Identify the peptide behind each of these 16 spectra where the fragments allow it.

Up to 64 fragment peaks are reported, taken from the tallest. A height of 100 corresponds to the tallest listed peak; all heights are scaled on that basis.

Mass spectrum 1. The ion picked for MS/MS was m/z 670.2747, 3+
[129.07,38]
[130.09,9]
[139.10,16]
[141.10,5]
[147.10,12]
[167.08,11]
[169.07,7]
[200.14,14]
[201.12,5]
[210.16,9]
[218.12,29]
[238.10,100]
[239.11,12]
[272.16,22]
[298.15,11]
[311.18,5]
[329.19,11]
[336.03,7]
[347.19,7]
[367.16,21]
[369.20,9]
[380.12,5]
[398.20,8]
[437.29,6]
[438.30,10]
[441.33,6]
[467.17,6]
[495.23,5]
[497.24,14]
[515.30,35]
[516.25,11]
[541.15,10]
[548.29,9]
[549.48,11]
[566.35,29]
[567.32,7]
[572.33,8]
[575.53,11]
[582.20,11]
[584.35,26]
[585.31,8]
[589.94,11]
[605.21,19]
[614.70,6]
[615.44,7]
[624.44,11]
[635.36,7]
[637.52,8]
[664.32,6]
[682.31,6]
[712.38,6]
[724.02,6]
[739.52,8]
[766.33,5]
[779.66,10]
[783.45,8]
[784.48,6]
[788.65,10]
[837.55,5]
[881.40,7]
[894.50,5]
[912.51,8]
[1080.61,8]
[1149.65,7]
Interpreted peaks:
129.07  y1-H2O
515.30  y14-H3PO4+++
566.35  b6-H3PO4 or b16+++
584.35  y6-H3PO4
272.16  b3
147.10  y1
624.44  y12-H3PO4++
438.30  b5-H3PO4
369.20  b4
585.31  y6-H3PO4 13C
615.44  b12-H3PO4++
682.31  y6
712.38  y7-H3PO4
837.55  b9-H3PO4
766.33  b8-H3PO4
Top hit: AEAPS[+79.9663]KAEAPS[+79.9663]KAEAPS[+79.9663]K
Probability correct: 99%
Other possibilities: n/a
Modifications: phosphorylation on S5, phosphorylation on S11 and phosphorylation on S17
Calculated monoisotopic mass: 2007.7993 Da
Precursor neutral mass: 2007.802 Da

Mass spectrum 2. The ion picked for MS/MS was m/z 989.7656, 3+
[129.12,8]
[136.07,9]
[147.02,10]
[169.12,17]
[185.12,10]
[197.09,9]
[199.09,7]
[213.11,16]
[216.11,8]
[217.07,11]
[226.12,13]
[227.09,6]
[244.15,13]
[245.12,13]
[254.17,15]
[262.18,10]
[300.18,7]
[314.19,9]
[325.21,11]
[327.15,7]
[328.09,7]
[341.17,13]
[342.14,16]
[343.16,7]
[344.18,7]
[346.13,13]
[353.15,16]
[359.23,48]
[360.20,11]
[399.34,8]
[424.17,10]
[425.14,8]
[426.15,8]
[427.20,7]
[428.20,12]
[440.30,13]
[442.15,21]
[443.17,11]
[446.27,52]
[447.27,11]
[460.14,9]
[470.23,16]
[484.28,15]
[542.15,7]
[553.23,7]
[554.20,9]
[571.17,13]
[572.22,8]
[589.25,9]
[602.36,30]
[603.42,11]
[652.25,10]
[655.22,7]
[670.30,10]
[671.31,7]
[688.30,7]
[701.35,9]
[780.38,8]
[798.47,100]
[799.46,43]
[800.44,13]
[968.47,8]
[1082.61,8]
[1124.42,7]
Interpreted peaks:
798.47  y8
446.27  y4
359.23  y3
799.46  y8 13C
602.36  y6
442.15  b4-H2O
571.17  b5-H2O
226.12  b2-H2O
244.15  b2
341.17  y3-H2O
360.20  y3 13C
603.42  y6 13C
447.27  y4 13C
147.02  y1
262.18  y2
670.30  b6-H2O
460.14  b4
701.35  y7
589.25  b5
129.12  y1-H2O
216.11  a2
968.47  y10
1082.61  y11
688.30  b6
327.15  b3-H2O
Top hit: ENTDEVFPDEQLS[+79.9663]DGENGIPVGVSPDK
Probability correct: 99%
Other possibilities: n/a
Modifications: phosphorylation on S13
Calculated monoisotopic mass: 2966.2706 Da
Source protein: Tau-tubulin kinase 2 (Ttbk2, Q3UVR3)
Precursor neutral mass: 2966.275 Da

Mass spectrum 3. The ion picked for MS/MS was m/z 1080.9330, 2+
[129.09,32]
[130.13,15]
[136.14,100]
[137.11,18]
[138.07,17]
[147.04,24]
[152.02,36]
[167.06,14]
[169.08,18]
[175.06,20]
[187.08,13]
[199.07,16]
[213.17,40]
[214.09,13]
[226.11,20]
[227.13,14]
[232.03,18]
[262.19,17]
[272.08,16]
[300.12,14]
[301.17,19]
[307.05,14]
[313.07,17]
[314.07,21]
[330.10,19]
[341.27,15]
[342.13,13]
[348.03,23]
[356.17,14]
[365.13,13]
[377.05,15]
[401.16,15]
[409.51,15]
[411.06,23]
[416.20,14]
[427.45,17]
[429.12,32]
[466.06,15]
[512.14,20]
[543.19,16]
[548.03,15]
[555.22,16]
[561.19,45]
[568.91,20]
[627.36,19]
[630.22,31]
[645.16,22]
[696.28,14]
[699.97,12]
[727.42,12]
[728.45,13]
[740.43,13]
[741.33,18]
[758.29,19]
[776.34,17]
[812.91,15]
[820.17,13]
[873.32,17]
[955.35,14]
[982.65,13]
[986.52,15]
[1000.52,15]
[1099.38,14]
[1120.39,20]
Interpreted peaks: nothing assigned
Top hit: unidentified
Precursor neutral mass: 2159.851 Da

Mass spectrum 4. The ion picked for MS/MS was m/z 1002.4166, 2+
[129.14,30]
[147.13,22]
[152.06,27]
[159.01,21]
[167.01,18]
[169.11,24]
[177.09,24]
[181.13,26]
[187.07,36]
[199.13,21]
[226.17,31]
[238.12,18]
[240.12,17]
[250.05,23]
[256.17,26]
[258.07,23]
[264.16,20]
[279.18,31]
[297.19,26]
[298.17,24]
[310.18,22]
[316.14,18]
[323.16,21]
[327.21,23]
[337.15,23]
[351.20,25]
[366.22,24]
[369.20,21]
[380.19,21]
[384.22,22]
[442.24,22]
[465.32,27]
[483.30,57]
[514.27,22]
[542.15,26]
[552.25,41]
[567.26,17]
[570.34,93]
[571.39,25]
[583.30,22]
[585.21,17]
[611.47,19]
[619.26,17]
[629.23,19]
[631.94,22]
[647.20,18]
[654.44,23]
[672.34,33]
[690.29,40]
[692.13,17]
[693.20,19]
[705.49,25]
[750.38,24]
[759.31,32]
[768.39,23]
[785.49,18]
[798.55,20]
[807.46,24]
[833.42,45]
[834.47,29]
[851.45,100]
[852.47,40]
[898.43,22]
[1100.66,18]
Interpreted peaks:
851.45  b9-H3PO4
570.34  b6
483.30  b5
552.25  b6-H2O
852.47  b9-H3PO4 13C
690.29  y7
759.31  y8-H3PO4
279.18  b3-H2O
226.17  b2
465.32  b5-H2O
297.19  b3
571.39  b6 13C
177.09  y2
750.38  b8-H2O
366.22  b4-H2O
768.39  b8
384.22  b4
Top hit: KPASVSPTT[+79.9663]PTS[+79.9663]PTEGEAS
Probability correct: 80%
Other possibilities: KPASVSPTT[+79.9663]PT[+79.9663]SPTEGEAS [5%]; KPASVSPTTPT[+79.9663]S[+79.9663]PTEGEAS [5%]
Too few site-determining ions to place the modification firmly.
Source protein: Cytoplasmic dynein 1 light intermediate chain 1 (Dync1li1, Q8R1Q8)
Precursor neutral mass: 2002.819 Da

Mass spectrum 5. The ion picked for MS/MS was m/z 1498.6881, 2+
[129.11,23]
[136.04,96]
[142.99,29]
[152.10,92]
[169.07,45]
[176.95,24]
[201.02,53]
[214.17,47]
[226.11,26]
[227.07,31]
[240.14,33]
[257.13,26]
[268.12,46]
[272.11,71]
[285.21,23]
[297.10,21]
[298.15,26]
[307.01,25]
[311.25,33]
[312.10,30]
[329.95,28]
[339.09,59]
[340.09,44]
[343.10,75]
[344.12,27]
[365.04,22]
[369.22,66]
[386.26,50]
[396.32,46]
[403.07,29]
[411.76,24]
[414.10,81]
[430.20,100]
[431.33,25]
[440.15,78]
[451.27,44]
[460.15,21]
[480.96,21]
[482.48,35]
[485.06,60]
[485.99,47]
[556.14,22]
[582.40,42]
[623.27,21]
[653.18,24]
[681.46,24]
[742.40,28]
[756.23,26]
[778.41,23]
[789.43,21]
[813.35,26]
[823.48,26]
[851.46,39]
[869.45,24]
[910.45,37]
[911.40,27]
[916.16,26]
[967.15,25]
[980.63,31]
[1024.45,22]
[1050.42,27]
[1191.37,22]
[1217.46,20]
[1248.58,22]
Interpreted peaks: nothing assigned
Top hit: unassigned
Precursor neutral mass: 2995.362 Da

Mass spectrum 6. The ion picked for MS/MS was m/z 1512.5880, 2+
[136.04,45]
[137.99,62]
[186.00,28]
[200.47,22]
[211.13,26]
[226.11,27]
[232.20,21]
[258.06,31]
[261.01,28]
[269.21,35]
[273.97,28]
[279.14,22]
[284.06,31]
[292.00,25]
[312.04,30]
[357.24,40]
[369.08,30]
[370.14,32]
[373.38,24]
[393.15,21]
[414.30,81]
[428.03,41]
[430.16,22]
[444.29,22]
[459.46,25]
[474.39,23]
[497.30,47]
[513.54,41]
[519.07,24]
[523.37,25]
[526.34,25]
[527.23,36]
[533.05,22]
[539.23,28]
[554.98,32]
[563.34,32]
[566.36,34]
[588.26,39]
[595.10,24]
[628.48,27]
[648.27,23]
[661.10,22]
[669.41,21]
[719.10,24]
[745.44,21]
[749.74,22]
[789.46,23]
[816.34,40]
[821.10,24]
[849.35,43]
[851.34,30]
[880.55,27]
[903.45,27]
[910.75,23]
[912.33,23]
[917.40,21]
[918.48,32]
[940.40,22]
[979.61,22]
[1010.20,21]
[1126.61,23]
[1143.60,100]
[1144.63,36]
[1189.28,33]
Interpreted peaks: nothing assigned
Top hit: none found
Precursor neutral mass: 3023.161 Da

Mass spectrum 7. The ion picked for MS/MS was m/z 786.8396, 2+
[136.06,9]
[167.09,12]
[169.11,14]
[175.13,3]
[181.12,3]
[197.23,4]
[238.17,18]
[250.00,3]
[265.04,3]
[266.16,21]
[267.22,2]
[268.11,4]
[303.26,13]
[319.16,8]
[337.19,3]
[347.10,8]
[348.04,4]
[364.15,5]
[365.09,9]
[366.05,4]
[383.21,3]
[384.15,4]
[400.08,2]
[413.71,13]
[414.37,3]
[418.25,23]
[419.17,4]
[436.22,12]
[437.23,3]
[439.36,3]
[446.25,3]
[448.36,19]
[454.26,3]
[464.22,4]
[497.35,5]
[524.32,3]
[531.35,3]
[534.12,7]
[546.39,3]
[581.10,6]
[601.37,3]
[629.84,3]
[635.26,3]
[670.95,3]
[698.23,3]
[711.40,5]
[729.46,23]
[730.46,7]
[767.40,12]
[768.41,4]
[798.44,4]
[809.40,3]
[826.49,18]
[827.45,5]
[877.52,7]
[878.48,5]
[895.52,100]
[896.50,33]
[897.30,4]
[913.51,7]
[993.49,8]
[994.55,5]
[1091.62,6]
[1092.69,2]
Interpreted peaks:
895.52  y8-H3PO4
729.46  y6
418.25  y3
448.36  y8-H3PO4++
303.26  y2
993.49  y8
730.46  y6 13C
1091.62  y10-H3PO4
711.40  y6-H2O
419.17  y3 13C
384.15  b3
798.44  y7-H3PO4
629.84  y11-H3PO4++
531.35  y4
383.21  b4-H3PO4
546.39  y10-H3PO4++
Top hit: ESS[+79.9663]PVPS[+79.9663]PTLDRK
Probability correct: 90%
Other possibilities: ES[+79.9663]SPVPS[+79.9663]PTLDRK [5%]
Too few site-determining ions to place the modification firmly.
Modifications: phosphorylation on S3 and phosphorylation on S7
Calculated monoisotopic mass: 1571.6634 Da
Source protein: Spectrin beta chain, non-erythrocytic 1 (Sptbn1, Q62261)
Precursor neutral mass: 1571.665 Da

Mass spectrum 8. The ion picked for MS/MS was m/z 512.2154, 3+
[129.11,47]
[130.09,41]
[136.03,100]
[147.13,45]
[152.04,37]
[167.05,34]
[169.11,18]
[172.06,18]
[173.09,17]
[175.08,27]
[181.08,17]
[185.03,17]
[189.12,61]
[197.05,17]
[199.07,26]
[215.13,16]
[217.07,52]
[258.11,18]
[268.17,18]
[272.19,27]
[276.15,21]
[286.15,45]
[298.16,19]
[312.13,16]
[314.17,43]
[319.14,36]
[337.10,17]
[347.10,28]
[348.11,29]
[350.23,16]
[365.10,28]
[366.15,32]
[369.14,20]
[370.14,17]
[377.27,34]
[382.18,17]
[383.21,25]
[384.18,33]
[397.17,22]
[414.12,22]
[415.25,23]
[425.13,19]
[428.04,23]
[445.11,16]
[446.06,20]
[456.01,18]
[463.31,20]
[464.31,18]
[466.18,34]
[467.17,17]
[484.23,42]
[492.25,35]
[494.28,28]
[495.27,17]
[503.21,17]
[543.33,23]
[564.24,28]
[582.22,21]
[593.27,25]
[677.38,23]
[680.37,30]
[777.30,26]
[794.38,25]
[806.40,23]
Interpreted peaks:
189.12  a2
217.07  b2
129.11  y1-H2O
147.13  y1
286.15  b3-H3PO4
492.25  y4
377.27  y3
384.18  b3
366.15  b3-H2O
680.37  y6
199.07  b2-H2O
383.21  b4-H3PO4
794.38  y7
593.27  y5
276.15  y2
Top hit: ESS[+79.9663]PFINSTDTEK
Probability correct: 90%
Other possibilities: ES[+79.9663]SPFINSTDTEK [5%]
Too few site-determining ions to place the modification firmly.
Modifications: phosphorylation on S3
Calculated monoisotopic mass: 1533.6236 Da
Source protein: Solute carrier family 12 member 5 (Slc12a5, Q91V14)
Precursor neutral mass: 1533.624 Da

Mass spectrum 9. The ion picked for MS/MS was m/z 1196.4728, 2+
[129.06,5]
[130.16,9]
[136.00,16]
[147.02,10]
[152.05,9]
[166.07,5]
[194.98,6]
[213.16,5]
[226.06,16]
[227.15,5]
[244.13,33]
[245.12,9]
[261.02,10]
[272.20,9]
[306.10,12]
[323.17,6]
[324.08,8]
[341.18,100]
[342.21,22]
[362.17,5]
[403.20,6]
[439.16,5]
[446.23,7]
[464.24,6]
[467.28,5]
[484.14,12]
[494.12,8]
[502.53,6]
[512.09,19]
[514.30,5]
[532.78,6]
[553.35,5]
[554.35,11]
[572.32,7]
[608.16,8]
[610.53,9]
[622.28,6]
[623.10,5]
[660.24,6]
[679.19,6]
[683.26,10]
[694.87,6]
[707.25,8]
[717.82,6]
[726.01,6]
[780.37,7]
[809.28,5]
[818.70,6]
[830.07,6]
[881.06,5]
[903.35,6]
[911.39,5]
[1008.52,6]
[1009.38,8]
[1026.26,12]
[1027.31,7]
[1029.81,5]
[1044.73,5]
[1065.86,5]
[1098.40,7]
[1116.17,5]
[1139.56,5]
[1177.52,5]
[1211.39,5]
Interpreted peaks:
341.18  y3
244.13  y2
512.09  b5
226.06  y2-H2O
484.14  a5
1026.26  b10
683.26  b7
147.02  y1
130.16  y1-NH3
324.08  y3-NH3
608.16  b6-H2O
494.12  b5-H2O
780.37  b8
1027.31  b10 13C
1008.52  b10-H2O
323.17  y3-H2O
622.28  y6-H3PO4
553.35  y5
439.16  y4-NH3
129.06  y1-H2O
911.39  b9
Top hit: TGSEHNGPMDGQSGSETS[+79.9663]PDPPK
Probability correct: 70%
Other possibilities: TGSEHNGPMDGQSGSET[+79.9663]SPDPPK [10%]; TGSEHNGPMDGQSGS[+79.9663]ETSPDPPK [5%]; TGSEHNGPMDGQS[+79.9663]GSETSPDPPK [5%]
Too few site-determining ions to place the modification firmly.
Source protein: Heat shock 70 kDa protein 4L (Hspa4l, P48722)
Precursor neutral mass: 2390.931 Da

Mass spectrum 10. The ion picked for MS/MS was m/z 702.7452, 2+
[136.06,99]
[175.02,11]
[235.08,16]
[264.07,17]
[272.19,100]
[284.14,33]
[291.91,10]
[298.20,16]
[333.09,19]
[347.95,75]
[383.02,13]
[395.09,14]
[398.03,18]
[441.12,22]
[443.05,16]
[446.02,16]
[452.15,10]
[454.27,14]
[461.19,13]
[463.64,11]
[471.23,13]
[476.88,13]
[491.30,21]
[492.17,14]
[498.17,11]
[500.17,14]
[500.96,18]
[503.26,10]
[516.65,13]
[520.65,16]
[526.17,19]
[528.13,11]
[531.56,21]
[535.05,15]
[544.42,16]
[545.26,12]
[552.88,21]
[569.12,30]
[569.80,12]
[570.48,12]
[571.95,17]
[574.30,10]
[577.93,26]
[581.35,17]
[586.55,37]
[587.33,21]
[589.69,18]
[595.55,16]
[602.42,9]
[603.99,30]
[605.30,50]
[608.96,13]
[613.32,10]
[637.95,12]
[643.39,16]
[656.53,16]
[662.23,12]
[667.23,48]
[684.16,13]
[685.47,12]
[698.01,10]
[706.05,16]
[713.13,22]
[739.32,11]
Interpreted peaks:
284.14  y2
500.17  y4
383.02  b4
452.15  b5-H3PO4
Top hit: GSTHS[+79.9663]TS[+79.9663]SSEHK
Probability correct: 25%
Other possibilities: GSTHS[+79.9663]T[+79.9663]SSSEHK [10%]; GST[+79.9663]HSTS[+79.9663]SSEHK [10%]; GSTHS[+79.9663]TSS[+79.9663]SEHK [5%]
Too few site-determining ions to place the modification firmly.
Precursor neutral mass: 1403.476 Da

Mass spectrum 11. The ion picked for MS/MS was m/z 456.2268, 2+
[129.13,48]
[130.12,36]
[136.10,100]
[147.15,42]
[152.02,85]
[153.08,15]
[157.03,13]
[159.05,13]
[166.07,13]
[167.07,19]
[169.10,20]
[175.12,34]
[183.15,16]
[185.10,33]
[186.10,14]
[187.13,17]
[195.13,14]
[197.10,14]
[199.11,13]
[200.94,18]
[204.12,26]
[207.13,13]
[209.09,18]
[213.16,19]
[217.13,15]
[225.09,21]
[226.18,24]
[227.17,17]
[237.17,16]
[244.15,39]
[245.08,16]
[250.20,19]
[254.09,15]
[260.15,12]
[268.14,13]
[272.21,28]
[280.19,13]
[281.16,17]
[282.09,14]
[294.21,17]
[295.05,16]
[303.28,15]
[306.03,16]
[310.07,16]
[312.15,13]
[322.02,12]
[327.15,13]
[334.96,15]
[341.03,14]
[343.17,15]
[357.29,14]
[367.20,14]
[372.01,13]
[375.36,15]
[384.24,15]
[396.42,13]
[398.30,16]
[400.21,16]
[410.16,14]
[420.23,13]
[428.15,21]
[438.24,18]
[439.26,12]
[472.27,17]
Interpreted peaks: nothing assigned
Top hit: no peptide assigned
Precursor neutral mass: 910.439 Da

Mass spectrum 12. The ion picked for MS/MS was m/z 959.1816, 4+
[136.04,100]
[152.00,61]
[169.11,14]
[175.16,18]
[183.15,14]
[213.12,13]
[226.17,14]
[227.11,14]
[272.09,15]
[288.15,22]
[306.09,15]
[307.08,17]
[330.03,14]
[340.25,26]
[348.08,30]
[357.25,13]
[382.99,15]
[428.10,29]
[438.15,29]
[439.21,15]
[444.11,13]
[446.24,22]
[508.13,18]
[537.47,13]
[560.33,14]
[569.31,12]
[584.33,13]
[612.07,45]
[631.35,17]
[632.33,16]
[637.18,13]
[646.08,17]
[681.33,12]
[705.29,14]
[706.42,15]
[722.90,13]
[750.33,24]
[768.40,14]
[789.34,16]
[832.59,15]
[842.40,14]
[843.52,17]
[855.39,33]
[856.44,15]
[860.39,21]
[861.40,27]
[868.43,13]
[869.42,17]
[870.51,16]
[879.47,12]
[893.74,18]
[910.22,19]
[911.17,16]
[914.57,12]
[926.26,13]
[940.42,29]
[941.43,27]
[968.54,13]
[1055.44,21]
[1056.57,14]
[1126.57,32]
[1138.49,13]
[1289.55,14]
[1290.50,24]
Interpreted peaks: nothing assigned
Top hit: no confident match
Precursor neutral mass: 3832.697 Da

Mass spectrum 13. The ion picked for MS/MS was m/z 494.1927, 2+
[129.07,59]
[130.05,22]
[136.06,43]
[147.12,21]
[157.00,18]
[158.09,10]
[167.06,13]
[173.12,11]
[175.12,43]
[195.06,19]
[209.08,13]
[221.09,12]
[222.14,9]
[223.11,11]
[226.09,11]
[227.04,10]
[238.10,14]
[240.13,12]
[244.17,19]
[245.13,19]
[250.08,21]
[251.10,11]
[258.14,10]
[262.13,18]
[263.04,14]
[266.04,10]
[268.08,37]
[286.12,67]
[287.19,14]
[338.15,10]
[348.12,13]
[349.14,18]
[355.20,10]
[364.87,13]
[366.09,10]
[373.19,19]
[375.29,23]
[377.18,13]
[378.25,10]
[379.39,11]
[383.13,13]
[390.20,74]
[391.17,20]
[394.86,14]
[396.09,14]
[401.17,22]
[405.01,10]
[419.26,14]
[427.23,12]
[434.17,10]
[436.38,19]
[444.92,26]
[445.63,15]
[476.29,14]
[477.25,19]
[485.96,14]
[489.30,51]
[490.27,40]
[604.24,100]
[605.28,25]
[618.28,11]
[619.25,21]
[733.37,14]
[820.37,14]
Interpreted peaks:
604.24  y5
390.20  y3
286.12  b3-H3PO4
489.30  y4
175.12  y1
605.28  y5 13C
401.17  b4-H3PO4
391.17  y3 13C
373.19  y3-NH3
157.00  b2-H3PO4 or y1-H2O
733.37  y6
820.37  y7
Top hit: S[+79.9663]SEDVSQR
Probability correct: 80%
Other possibilities: SS[+79.9663]EDVSQR [15%]
Too few site-determining ions to place the modification firmly.
Source protein: MAP kinase-activating death domain protein (Madd, Q80U28)
Precursor neutral mass: 986.371 Da

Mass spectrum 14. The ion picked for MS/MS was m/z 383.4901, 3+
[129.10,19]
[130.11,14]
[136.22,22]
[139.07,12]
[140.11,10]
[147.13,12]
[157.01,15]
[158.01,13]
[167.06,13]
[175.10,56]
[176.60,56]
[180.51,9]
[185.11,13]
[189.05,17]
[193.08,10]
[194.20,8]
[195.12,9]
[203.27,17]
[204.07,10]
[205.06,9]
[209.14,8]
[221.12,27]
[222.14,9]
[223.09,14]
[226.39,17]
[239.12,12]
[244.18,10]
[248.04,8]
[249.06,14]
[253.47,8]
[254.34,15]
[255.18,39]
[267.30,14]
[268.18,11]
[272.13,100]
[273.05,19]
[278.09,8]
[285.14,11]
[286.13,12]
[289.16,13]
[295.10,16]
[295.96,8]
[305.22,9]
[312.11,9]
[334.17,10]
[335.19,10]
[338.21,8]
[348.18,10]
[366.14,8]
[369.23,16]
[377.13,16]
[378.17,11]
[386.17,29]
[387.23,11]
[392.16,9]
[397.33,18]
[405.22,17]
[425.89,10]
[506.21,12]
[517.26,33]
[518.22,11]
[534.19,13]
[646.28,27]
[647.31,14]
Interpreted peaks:
272.13  y2
175.10  y1
517.26  y4
386.17  y3
646.28  y5
203.27  b4-H3PO4++
647.31  y5 13C
534.19  b5-H3PO4
167.06  b2-H3PO4
518.22  y4 13C
392.16  y6++
248.04  b2-NH3
338.21  a3
366.14  b3
Top hit: S[+79.9663]PTHEMNPR
Probability correct: 80%
Other possibilities: SPT[+79.9663]HEMNPR [15%]
Too few site-determining ions to place the modification firmly.
Source protein: Opalin (Opalin, Q7M750)
Precursor neutral mass: 1147.448 Da

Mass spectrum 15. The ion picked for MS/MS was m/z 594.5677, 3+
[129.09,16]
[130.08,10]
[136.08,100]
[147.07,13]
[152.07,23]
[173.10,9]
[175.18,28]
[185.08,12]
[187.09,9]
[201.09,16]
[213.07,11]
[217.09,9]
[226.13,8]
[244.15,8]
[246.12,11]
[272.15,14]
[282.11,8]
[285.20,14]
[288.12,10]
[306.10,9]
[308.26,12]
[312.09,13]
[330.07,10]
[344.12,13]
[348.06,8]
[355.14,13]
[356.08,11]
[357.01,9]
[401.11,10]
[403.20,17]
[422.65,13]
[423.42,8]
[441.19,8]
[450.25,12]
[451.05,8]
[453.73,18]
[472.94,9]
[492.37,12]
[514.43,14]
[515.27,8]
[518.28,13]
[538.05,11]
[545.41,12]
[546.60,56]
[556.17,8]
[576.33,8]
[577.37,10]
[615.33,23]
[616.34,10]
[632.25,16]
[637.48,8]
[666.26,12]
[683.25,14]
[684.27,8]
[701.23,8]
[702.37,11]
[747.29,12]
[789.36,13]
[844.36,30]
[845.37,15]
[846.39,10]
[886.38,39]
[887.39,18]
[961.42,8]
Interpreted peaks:
886.38  y8
175.18  y1
615.33  y5
887.39  y8 13C
403.20  y3
272.15  y2-H2O or b3-H3PO4
518.28  y4
789.36  y7
492.37  y9++
702.37  y6
401.11  b4-H3PO4
616.34  y5 13C
701.23  b7-H3PO4
Top hit: SS[+79.9663]DEENGPPSSPDLDR
Probability correct: 55%
Other possibilities: S[+79.9663]SDEENGPPSSPDLDR [40%]
Too few site-determining ions to place the modification firmly.
Source protein: Proline-rich AKT1 substrate 1 (Akt1s1, Q9D1F4)
Precursor neutral mass: 1780.681 Da

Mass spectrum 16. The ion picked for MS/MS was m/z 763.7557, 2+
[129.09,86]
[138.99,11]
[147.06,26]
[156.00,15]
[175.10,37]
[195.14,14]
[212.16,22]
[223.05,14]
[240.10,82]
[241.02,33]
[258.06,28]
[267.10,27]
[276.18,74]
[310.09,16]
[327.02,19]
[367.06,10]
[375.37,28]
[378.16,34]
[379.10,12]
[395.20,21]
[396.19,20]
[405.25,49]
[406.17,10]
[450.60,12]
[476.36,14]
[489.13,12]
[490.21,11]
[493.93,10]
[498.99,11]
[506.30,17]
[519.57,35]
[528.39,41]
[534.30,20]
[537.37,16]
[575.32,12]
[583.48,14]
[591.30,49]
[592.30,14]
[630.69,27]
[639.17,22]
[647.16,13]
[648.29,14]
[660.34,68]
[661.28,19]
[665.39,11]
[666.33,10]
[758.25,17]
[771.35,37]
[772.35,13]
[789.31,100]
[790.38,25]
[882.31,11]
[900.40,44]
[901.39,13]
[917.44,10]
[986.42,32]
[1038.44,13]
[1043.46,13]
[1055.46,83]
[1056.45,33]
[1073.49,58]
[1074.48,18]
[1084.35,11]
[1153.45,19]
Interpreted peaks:
789.31  y7-H3PO4
240.10  b2-H2O
276.18  y2
660.34  y6-H3PO4
591.30  y5
405.25  y3
175.10  y1
258.06  b2
790.38  y7-H3PO4 13C
395.20  y7-H3PO4++
534.30  y4
661.28  y6-H3PO4 13C
1153.45  b10-H3PO4
758.25  y6
592.30  y5 13C
917.44  y8-H3PO4
406.17  y3 13C
Top hit: EQS[+79.9663]SQES[+79.9663]GEETR
Probability correct: 55%
Other possibilities: EQSS[+79.9663]QES[+79.9663]GEETR [45%]
Too few site-determining ions to place the modification firmly.
Source protein: Secretogranin-1 (Chgb, P16014)
Precursor neutral mass: 1525.497 Da

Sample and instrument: In terms of species, the sample is from Mus musculus. Which instrument? Orbitrap Fusion Lumos. Fragments were measured at unit resolution, so match them within 0.5 m/z.